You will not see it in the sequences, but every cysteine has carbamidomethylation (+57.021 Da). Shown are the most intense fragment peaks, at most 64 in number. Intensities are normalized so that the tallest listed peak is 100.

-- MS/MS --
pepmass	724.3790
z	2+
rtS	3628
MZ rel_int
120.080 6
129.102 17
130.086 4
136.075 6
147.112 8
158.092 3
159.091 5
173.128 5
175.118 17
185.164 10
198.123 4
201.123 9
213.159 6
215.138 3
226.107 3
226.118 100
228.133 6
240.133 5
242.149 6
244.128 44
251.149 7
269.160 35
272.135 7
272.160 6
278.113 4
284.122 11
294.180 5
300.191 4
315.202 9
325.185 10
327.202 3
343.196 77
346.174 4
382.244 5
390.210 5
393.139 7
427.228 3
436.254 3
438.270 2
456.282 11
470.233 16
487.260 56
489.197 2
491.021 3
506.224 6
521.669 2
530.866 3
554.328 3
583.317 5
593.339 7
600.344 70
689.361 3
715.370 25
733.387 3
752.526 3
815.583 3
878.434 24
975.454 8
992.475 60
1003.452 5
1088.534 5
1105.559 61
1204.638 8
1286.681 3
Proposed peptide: [Carbamyl]-SLVINYDLPTNR [99%]
PTMs: carbamylation on the N-terminus
Chemical formula: C63H102N18O21
Error: -2.2 ppm
Bond coverage: 9 of 11
Precursor neutral mass: 1446.743 Da
Peak assignments: 226.118: b2-H2O, 343.196: b3, 600.344: y5, 1105.559: y9, 992.475: y8, 487.260: y4, 244.128: b2, 715.370: y6, 878.434: y7, 175.118: y1, 470.233: y4-NH3, 456.282: b4, 325.185: b3-H2O, 185.164: int(LV-CO), 315.202: a3, 975.454: y8-NH3, 272.135: y2-NH3, 393.139: int(NYD), 506.224: int(INYD), 136.075: imm(Y), 213.159: int(LV), 228.133: int(IN), 1088.534: y9-NH3, 390.210: y3, 583.317: y5-NH3, 278.113: int(NY), 733.387: b6, 158.092: y1-NH3, 327.202: int(VIN), 438.270: b4-H2O

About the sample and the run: Biological source: Homo sapiens. Experimental condition: clinical group: histologically normal; time: adult; material: CD4+ T cells; extract: basic reversed-phase peptide fractionation; method: basic reversed-phase fractionation, LTQ Orbitrap Elite; fraction: 24. Frag. method: HCD.